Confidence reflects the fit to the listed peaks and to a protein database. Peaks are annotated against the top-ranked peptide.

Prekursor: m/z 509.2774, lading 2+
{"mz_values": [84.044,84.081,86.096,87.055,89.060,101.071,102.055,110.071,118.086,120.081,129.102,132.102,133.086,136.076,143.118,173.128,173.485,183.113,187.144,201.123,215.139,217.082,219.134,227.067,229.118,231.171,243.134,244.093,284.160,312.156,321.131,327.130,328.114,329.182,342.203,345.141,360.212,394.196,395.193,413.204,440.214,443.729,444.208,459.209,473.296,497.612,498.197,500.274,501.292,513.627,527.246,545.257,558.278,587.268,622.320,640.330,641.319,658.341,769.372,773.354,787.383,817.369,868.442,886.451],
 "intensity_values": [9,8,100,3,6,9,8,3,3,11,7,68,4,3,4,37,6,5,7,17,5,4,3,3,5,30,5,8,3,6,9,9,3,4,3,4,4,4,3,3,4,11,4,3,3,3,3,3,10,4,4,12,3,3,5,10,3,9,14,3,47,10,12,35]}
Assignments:
  132.102 y1 +L
  231.171 y2 +V
  360.212 y3 +E
  473.296 y4 +L
  201.123 b2 +SL
  329.182 b3 +Q
  444.208 b4 +D
  545.257 b5 +T
  658.341 b6 +L
  787.383 b7 +E
  886.451 b8 +V
  342.203 y3-H2O
  183.113 b2-H2O
  312.156 b3-NH3
  527.246 b5-H2O
  640.330 b6-H2O
  641.319 b6-NH3
  769.372 b7-H2O
  868.442 b8-H2O
  173.128 a2
  500.274 precursor-H2O++
  187.144 int(TL-CO)
  215.139 int(TL)
  217.082 int(DT)
  229.118 int(EV)
  243.134 int(LE)
  244.093 int(QD)
  327.130 int(QDT-H2O)
  345.141 int(QDT)
  459.209 int(DTLE)
  84.044 immonium E-H2O
  86.096 immonium L/I
  101.071 immonium Q
  102.055 immonium E
Peptide: SLQDTLEVL (high)
Modifications: none | Elemental formula: C44H76N10O17 | Calculated mass: 1016.5390 Da | Share of listed intensity explained: 78% | Precursor neutral mass: 1016.540 Da

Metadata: The origin of the sample is Homo sapiens. The sample: run type: fraction series; strain: SK-N-MC expressing HLA-A*02:01; material: cells; health: Ewing sarcoma; treatment: interferon gamma; dose: 100 IU/mL; time: 24 h; extract: HLA class I peptides (bb7.2 immunoprecipitation); fraction: 5. Digestion protocol: none (no protease). Acquisition: HCD on Orbitrap Fusion.